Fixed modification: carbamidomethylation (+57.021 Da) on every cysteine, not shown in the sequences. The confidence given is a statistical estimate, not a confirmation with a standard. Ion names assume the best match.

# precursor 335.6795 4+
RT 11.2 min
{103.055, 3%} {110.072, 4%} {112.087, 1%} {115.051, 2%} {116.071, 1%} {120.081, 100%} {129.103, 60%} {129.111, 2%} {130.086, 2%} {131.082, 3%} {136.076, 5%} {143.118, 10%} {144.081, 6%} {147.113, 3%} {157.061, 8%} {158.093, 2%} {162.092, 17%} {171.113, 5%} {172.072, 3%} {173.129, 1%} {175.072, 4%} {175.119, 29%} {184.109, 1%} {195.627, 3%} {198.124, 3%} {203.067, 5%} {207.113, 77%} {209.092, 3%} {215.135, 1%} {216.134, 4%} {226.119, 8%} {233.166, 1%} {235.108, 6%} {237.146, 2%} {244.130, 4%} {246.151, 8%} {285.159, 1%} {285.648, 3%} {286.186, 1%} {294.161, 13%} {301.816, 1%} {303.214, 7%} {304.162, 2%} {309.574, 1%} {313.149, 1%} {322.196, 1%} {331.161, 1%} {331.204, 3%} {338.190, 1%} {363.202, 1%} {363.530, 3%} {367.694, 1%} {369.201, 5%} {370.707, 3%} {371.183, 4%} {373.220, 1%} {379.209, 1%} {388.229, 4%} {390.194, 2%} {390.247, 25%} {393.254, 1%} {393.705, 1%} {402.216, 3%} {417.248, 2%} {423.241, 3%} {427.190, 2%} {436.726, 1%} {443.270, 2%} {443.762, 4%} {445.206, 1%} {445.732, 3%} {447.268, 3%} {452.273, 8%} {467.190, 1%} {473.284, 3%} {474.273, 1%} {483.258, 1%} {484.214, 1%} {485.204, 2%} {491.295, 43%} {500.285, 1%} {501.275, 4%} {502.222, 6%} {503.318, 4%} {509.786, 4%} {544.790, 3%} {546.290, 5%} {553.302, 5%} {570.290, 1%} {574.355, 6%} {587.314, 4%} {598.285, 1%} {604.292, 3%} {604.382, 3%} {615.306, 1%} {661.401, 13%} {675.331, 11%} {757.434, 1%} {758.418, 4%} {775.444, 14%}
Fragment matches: 120.081 -> Imm-F, 207.113 -> a(2), 491.295 -> y(4), 175.119 -> y(1), 390.247 -> y(3), 775.444 -> y(7), 661.401 -> y(6), 143.118 -> int(GL-CO), 452.273 -> y(8)++, 246.151 -> y(4)++, 303.214 -> y(2), 235.108 -> b(2), 553.302 -> y(10)++, 171.113 -> int(GL), 369.201 -> y(10)+++, 203.067 -> int(SD), 216.134 -> int(SK), 501.275 -> y(9)-NH3++, 758.418 -> y(7)-NH3, 443.762 -> y(8)-NH3++, 175.072 -> int(SD-CO), 388.229 -> y(7)++, 509.786 -> y(9)++, 244.130 -> int(DK), 195.627 -> y(3)++, 604.382 -> y(5), 473.284 -> y(4)-H2O, 172.072 -> int(NG), 331.204 -> y(6)++, 198.124 -> int(SK-H2O), 544.790 -> y(10)-NH3++, 158.093 -> y(1)-NH3, 443.270 -> y(8)-H2O++, 237.146 -> y(4)-H2O++, 112.087 -> Imm-R-NH3, 445.206 -> int(SDKN), 322.196 -> y(6)-H2O++, 331.161 -> int(SDK), 373.220 -> y(3)-NH3, 313.149 -> int(SDK-H2O), 757.434 -> y(7)-H2O, 286.186 -> y(2)-NH3, 474.273 -> y(4)-NH3
Plausible peptides:
#1 SFSDKNGLTSKR, probability 0.99
Formula: C56H94N18O20; Calculated mass: 1338.6892 Da; Share of listed intensity explained: 64%; Bonds covered: 10 of 11; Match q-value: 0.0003; Protein match: Galanin peptides (GAL, P22466); Protein's organism: Homo sapiens; Residues whose order the peaks leave open: S1-F2

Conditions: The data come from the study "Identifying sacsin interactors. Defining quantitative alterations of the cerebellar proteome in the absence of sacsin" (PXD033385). Species listed for the study: Homo sapiens and Mus musculus. Conditions of this sample: strain: SH-SY5Y; material: SH-SY5Y cells differentiated into neurons; genotype: wild type; treatment: anti-sacsin immunoprecipitation; extract: sacsin immunoprecipitation eluate; method: Q Exactive HF. Digest: trypsin. Fragmentation technique: HCD.